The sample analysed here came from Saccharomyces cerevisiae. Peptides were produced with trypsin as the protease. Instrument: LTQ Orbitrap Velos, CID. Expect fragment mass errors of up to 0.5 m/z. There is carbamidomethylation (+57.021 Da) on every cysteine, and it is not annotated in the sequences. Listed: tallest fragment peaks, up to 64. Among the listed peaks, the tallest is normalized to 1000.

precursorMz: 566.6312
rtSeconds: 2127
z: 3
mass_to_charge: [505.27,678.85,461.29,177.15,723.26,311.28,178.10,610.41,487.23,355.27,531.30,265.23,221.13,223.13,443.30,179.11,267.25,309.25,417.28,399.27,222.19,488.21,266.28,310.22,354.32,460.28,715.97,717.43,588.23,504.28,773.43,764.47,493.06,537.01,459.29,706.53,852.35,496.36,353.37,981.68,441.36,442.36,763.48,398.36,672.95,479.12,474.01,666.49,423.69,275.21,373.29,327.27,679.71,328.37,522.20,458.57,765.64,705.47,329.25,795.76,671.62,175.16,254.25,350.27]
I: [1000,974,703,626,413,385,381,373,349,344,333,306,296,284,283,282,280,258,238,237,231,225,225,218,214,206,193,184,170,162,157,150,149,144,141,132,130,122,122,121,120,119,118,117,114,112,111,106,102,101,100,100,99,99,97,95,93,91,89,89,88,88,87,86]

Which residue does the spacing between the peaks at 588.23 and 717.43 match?
Gap 129.20: glutamate (E), residue mass 129.04.

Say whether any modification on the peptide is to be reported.
Yes, record a heavy SILAC label on K14.

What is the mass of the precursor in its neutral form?
Neutral mass: 1696.872 Da; formula: (m/z − 1.00728) × 3.

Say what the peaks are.
723.26 y6; 610.41 y5; 487.23 b4; 717.43 b6; 588.23 b5; 773.43 b13++; 852.35 y7; 496.36 y4; 666.49 b11++; 423.69 b7++; 275.21 b2; 254.25 y2

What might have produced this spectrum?
HHLVTEEELNELTK[Label:13C(6)] (prob. 99%)

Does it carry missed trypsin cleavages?
Zero.

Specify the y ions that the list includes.
y2, y4, y5, y6 and y7.

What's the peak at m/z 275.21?
That's b2 at m/z 275.21, in other words the first 2 residues (HH), charge 1+.